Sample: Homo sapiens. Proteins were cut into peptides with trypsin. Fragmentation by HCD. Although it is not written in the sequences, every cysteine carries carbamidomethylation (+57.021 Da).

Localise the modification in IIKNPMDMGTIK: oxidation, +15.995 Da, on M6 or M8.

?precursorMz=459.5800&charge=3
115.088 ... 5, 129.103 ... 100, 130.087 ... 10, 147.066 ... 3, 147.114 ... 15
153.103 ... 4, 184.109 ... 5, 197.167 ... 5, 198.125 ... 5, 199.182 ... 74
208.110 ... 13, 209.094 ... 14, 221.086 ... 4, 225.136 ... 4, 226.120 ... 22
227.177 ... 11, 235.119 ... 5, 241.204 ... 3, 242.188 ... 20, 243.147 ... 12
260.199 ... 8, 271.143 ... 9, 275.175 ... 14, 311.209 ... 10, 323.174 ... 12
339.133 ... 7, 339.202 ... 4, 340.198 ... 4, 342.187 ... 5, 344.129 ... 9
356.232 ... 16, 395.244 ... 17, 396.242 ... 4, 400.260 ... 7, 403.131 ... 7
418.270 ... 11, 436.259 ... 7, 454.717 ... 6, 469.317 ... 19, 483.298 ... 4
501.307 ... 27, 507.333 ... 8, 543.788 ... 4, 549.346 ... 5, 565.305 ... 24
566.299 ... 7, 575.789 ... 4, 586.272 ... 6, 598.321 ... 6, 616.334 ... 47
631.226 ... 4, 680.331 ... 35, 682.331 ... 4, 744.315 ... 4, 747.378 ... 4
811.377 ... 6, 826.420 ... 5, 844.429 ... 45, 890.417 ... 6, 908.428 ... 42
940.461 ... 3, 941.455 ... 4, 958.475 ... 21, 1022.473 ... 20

M8 accounts for y5 at 565.305 and y6 at 680.331, which M6 cannot do. The modified site is M8, giving IIKNPMDM[Oxidation]GTIK.

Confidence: 0.90
Explained peaks: y1 (147.114) | y2 (260.199) | y4 (418.270) | y5 (565.305) | y6 (680.331) | y7 (811.377) | y8 (908.428) | y8++ (454.717) | y9 (1022.473) | y10++ (575.789) | b2 (227.177) | b4 (469.317) | y1-H2O (129.103) | y1-NH3 (130.087) | y2-H2O (242.188) | y4-H2O (400.260) | y5-CH4SO (501.307) | y6-CH4SO (616.334) | y7-CH4SO (747.378) | y8-CH4SO (844.429) | y8-H2O (890.417) | y9-CH4SO (958.475) | y10-CH4SO++ (543.788) | b5-NH3 (549.346) | b5-NH3++ (275.175) | a2 (199.182) | int(KNP) (340.198) | int(PMD) (344.129) | int(IKN) (356.232)